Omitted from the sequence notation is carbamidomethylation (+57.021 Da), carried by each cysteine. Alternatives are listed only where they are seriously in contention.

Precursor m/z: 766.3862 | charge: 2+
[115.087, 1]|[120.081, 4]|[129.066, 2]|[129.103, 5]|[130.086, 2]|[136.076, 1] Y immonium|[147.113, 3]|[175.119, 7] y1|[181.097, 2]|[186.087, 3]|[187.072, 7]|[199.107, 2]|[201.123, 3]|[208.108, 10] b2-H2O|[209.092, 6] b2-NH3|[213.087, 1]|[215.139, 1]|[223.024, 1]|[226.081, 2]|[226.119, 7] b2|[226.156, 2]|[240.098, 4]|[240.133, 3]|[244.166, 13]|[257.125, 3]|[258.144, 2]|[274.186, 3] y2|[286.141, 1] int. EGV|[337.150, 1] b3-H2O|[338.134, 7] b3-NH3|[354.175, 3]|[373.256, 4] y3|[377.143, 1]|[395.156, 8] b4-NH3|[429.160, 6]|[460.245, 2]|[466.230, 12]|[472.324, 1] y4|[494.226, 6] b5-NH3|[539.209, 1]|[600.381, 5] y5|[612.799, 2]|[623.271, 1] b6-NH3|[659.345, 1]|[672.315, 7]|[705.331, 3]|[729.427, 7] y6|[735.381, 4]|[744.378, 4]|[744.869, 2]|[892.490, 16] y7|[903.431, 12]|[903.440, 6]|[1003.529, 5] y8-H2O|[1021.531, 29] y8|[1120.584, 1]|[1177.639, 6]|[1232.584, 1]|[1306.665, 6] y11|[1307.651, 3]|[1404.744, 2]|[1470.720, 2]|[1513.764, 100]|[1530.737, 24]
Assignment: QPEGVEYEQVVVR (90%)
Modified residues: none | Chemical formula: C67H106N18O23 | Calculated monoisotopic mass: 1530.7678 Da | Precursor mass error: -6.5 ppm | Bonds covered: 9 of 12 | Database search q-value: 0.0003 | Source protein: Dolichyl-diphosphooligosaccharide--protein glycosyltransferase subunit 1 (SMACR_05819, A0A8S8ZKJ2) | Taxon: Sordaria macrospora

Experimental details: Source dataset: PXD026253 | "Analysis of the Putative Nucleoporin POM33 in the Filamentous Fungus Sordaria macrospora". The origin of the sample is Sordaria macrospora. Protein cleavage by trypsin. The instrument was Q Exactive HF. Where isotope peaks gave a fragment's charge, it was converted to its singly charged m/z.